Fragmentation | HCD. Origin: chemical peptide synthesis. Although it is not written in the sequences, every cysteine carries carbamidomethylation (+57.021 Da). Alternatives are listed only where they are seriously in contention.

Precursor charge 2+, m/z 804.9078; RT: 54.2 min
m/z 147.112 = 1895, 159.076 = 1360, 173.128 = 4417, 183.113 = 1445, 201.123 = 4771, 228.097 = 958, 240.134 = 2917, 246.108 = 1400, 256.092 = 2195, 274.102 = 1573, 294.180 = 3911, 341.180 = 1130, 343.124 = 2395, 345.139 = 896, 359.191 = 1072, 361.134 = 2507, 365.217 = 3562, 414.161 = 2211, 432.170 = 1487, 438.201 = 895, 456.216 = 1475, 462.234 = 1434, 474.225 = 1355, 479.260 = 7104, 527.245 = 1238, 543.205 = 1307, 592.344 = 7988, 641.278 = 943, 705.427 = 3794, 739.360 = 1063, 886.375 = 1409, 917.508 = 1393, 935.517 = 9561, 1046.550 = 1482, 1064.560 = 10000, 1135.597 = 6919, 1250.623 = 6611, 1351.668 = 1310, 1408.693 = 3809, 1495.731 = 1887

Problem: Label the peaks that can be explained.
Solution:
* 1064.560 = y9
* 935.517 = y8
* 592.344 = y5
* 479.260 = y4
* 1135.597 = y10
* 1250.623 = y11
* 201.123 = b2
* 173.128 = a2
* 294.180 = y2
* 1408.693 = y13
* 705.427 = y6
* 365.217 = y3
* 240.134 = b3-H2O
* 361.134 = internal SGTD
* 256.092 = internal GTD-H2O
* 147.112 = y1
* 1495.731 = y14
* 274.102 = internal GTD
* 1046.550 = y9-H2O
* 183.113 = b2-H2O
* 462.234 = y4-NH3
* 886.375 = b9-H2O
* 246.108 = internal SGT
* 917.508 = y8-H2O
* 159.076 = internal GT
* 1351.668 = y12
* 527.245 = b6-H2O
* 341.180 = b4-H2O
* 359.191 = b4
* 739.360 = y14-H2O++
* 228.097 = internal SGT-H2O
* 345.139 = internal GTDA

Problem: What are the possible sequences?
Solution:
1) LSGTDAEETILNAFK (firm)

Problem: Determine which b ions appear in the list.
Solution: b2 and b4.

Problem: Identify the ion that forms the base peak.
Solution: The signal at m/z 1064.560 is annotated y9: the last 9 residues (EETILNAFK), charge 1+.